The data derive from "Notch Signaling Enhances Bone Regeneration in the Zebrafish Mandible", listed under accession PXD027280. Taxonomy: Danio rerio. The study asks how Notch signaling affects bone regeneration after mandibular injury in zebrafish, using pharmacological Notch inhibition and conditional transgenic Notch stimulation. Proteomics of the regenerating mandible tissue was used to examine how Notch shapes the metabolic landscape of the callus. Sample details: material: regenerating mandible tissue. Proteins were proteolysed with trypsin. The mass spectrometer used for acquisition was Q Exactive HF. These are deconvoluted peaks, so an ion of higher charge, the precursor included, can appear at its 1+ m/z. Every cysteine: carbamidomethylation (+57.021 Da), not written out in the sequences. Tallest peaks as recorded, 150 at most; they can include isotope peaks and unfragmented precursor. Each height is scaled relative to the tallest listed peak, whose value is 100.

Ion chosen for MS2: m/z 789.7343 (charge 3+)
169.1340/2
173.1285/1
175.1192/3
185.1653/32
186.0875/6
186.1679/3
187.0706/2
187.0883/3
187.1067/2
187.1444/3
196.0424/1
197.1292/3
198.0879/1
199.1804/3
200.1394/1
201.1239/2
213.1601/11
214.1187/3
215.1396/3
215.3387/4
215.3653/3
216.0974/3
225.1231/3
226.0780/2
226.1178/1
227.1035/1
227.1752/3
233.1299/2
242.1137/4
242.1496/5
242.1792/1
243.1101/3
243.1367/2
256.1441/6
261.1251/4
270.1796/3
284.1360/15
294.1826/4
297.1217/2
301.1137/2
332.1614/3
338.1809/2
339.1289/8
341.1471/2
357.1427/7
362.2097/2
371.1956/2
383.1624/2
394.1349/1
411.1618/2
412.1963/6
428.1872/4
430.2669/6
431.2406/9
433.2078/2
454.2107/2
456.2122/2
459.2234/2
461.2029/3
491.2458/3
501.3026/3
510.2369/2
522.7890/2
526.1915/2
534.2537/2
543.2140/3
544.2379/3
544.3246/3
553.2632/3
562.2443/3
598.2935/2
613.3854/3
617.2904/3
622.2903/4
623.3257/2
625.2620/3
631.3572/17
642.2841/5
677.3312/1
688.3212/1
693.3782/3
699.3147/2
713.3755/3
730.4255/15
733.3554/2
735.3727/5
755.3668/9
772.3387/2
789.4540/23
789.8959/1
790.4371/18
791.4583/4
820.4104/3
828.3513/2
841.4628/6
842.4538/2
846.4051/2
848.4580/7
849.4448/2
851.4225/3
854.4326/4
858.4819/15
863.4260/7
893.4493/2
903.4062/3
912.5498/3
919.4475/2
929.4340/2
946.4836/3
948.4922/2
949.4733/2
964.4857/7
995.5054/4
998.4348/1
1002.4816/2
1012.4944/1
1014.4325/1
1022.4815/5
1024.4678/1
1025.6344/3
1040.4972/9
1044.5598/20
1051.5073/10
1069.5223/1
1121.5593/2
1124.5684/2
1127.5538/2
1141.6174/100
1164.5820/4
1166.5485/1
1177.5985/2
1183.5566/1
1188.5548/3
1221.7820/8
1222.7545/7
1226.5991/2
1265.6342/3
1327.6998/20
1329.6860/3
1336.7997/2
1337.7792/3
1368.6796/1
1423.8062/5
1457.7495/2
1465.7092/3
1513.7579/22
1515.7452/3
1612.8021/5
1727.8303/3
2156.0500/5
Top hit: IVGGQNADVGEWPWQVSLHFK [99%]
Modifications: none
Formula: C110H159N29O30
Theoretical neutral mass: 2366.1808 Da
Matched intensity: 49%
Backbone bonds with an ion: 15 of 20
Protein's organism: Danio rerio
Labelled peaks: {"294.1826": "y2+", "431.2406": "y3+", "544.3246": "y4+", "631.3572": "y5+", "730.4255": "y6+", "858.4819": "y7+", "1044.5598": "y8+", "522.7890": "y8++", "1141.6174": "y9+", "1327.6998": "y10+", "1513.7579": "y12+", "1612.8021": "y13+", "1727.8303": "y14+", "1127.5538": "y20++", "213.1601": "b2+", "270.1796": "b3+", "755.3668": "b8+", "854.4326": "b9+", "1040.4972": "b11+", "1226.5991": "b12+", "841.4628": "y7-NH3+", "1124.5684": "y9-NH3+", "1012.4944": "y17-NH3++", "1069.5223": "y19-NH3++", "623.3257": "b7-NH3+", "893.4493": "b10-H2O+", "1022.4815": "b11-H2O+", "185.1653": "a2+", "173.1285": "int. SL-CO", "186.0875": "int. GQ", "187.0706": "int. AD", "187.1067": "int. VS", "201.1239": "int. SL", "214.1187": "int. VGG", "243.1101": "int. QN", "301.1137": "int. NAD", "338.1809": "int. SLH", "412.1963": "int. PWQ", "186.1679": "a2+ isotope"}